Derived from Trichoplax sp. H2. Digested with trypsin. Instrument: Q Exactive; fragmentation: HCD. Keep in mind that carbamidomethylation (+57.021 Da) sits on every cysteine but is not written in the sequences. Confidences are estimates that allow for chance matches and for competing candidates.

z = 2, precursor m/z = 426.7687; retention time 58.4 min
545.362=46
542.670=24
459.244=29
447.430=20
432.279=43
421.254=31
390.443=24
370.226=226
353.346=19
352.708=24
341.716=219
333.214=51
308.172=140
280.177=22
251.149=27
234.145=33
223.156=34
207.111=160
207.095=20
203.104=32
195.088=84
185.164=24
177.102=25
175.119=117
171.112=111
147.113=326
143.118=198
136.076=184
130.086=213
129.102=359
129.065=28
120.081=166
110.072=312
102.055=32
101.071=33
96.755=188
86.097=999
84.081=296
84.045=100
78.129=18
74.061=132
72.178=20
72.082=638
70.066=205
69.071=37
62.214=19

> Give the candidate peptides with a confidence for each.
1. IGHIVSVK: 99%

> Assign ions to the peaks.
147.113 y1 | 333.214 y3 | 432.279 y4 | 545.362 y5 | 341.716 y6++ | 370.226 y7++ | 171.112 b2 | 308.172 b3 | 421.254 b4 | 129.102 y1-H2O | 130.086 y1-NH3 | 143.118 a2 | 280.177 a3 | 195.088 internal-GH | 223.156 internal-HI-CO | 251.149 internal-HI | 72.082 immonium V | 84.081 immonium K-NH3 | 86.097 immonium L/I | 110.072 immonium H

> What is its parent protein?
tRNA-binding domain-containing protein (TRIADDRAFT_20863, B3RNJ1, Trichoplax adhaerens), residues 153 to 160.

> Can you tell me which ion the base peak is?
For m/z 86.097, the assignment is immonium L/I: the immonium ion of leucine or isoleucine.

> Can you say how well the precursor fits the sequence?
The calculated m/z equals 426.7687; accordingly, the error equals 0.0 ppm.

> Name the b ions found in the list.
b2, b3 and b4.